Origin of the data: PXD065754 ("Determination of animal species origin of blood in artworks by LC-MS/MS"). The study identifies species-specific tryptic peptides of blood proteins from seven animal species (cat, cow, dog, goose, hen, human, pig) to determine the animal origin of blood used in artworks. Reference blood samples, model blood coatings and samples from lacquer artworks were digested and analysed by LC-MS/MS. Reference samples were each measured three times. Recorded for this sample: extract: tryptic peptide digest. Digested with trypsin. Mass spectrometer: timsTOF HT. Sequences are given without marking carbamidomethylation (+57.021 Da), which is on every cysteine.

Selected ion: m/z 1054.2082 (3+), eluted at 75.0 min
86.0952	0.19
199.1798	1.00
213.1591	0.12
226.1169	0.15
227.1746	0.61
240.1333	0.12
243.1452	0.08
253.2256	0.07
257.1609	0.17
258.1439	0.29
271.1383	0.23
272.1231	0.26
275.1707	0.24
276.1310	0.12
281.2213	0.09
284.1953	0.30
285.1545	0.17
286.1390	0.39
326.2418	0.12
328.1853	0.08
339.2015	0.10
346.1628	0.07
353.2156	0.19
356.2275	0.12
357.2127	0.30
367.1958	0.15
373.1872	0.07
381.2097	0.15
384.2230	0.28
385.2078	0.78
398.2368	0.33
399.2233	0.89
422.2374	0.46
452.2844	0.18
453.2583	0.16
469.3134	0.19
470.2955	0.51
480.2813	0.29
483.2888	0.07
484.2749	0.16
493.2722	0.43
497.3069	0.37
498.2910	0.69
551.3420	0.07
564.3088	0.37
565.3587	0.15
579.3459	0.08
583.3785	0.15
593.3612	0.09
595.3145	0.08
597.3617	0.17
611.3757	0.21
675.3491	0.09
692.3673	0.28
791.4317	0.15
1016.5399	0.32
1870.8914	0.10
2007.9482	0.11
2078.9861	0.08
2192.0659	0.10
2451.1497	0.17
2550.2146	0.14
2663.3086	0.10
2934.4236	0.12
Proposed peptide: LLGN(deam)VLVCVLAHHFGHDFNPQVQAAFQK [probable, 95%]
Elemental formula: C145H218N40O38S
Calculated mass: 3159.6076 Da
Mass error: -1.5 ppm
Matched intensity: 75%
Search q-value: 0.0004
Measured neutral mass: 3159.603 Da
Residues whose order the peaks leave open: C8-V9, H13-N19, P20-Q21, Q27-K28
Fragment matches:
imm. L/I: 86.0952
a2+: 199.1798
internal VL: 213.1591
internal PQ: 226.1169
b2+: 227.1746
y2-H2O+: 257.1609
y2-NH3+: 258.1439
internal QAA: 271.1383
internal GN(deam)V: 272.1231
y2+: 275.1707
internal FQ: 276.1310
b3+: 284.1953
internal LGN(deam): 286.1390
internal N(deam)VL: 328.1853
internal AHH: 346.1628
internal LVC: 373.1872
b4-H2O+: 381.2097
internal LGN(deam)V: 385.2078
b4+: 399.2233
y3+: 422.2374
a5+: 470.2955
b5-H2O+: 480.2813
y4+: 493.2722
b5+: 498.2910
y5+: 564.3088
a6+: 583.3785
b6-H2O+: 593.3612
internal PQVQAA: 595.3145
b6+: 611.3757
y6-NH3+: 675.3491
y6+: 692.3673
y7+: 791.4317
y9+: 1016.5399
y16+: 1870.8914
y17+: 2007.9482
y18+: 2078.9861
y19+: 2192.0659
y21+: 2451.1497
y22+: 2550.2146
y23+: 2663.3086
y26+: 2934.4236